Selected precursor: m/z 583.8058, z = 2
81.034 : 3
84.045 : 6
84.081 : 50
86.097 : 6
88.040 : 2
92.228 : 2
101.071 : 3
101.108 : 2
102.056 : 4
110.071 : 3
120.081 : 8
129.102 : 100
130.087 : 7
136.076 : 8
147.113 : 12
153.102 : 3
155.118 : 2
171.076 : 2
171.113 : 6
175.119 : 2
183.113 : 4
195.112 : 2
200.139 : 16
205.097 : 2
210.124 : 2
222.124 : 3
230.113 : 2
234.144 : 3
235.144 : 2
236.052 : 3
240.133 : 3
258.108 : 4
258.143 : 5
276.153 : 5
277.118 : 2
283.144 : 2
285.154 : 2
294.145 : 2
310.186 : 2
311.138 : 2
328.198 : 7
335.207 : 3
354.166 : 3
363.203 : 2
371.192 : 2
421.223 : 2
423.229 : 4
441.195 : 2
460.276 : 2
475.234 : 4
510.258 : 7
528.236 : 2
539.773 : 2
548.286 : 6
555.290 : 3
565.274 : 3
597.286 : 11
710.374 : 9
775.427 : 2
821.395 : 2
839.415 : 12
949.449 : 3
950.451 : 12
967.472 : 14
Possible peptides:
1. AKQELSSFEK: 99%
Modified residues: none
Elemental formula: C51H83N13O18
Calculated monoisotopic mass: 1165.5979 Da
Precursor error: -0.7 ppm
Share of listed intensity explained: 76%
Cleavages seen: 8 of 9
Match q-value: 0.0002
Order taken from the database: S7-F8
Explained peaks: imm. E-18 at 84.045; imm. K-17 at 84.081; imm. L/I at 86.097; imm. Q at 101.071; imm. K at 101.108; imm. E at 102.056; imm. F at 120.081; y1-18 at 129.102; y1-17 at 130.087; y1 at 147.113; b2-17 at 183.113; b2 at 200.139; y2-18 at 258.143; y2 at 276.153; b3-18 at 310.186; b3 at 328.198; internal QEL at 371.192; y8-18^2 at 475.234; y4 at 510.258; y9-17^2 at 539.773; y9^2 at 548.286; y5 at 597.286; y6 at 710.374; y7 at 839.415; y8-17 at 950.451; y8 at 967.472

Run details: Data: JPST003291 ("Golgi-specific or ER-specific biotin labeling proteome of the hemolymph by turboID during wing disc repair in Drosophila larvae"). Source organism: Drosophila melanogaster. Experimental condition: material: larval hemolymph; genotype: fat body Mgat2-V5-TurboID (Golgi-targeted); treatment: wing disc ablation. The protease here was trypsin. The measurements used Q Exactive as the mass spectrometer and HCD for fragmentation.